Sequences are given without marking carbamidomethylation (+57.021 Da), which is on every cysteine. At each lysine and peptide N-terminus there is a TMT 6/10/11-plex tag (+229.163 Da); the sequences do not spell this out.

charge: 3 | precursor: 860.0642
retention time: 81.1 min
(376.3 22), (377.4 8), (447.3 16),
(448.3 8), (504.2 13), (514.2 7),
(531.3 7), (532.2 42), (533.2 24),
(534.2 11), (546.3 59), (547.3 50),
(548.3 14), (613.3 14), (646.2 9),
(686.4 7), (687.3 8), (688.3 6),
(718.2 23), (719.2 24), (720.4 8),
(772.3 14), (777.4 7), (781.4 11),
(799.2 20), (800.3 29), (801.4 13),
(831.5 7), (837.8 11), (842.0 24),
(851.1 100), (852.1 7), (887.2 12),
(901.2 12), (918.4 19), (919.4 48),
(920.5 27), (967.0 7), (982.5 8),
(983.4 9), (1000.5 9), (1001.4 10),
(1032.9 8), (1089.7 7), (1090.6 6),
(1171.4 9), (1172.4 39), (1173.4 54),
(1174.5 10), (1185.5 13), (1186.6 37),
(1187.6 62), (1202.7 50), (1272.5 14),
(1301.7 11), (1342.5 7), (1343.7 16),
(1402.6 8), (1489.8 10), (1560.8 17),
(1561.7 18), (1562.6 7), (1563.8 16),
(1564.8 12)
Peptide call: NGLVEGTEQQEEEEMDEQVR (fairly high, 90%)
Molecular formula: C101[13C]4H169N28[15N]O44S | Matched intensity: 13% | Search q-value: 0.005 | Protein: N-alpha-acetyltransferase 30 (Naa30, Q8CES0) | Protein positions: 168-187 | Observed mass: 2577.171 Da | Order taken from the database: N1-G2, E5-E12, E17-V19
Fragment assignments: 531.3 is y4, 646.2 is y5, 777.4 is y6, 983.4 is y16²⁺, 1032.9 is y17²⁺, 1089.7 is y18²⁺, 613.3 is b4, 772.3 is b12²⁺, 901.2 is b14²⁺, 967.0 is b15²⁺, 1202.7 is b19²⁺, 781.4 is b6-H2O

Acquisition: The biological material was derived from Mus musculus. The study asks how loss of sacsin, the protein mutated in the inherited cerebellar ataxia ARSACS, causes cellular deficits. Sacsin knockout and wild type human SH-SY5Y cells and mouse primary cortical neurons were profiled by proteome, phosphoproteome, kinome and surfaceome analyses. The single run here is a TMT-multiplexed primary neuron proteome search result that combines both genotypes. Enzymatic digestion was performed using trypsin. The spectra were recorded with CID fragmentation. Fragments were measured at unit resolution, so match them within 0.5 m/z.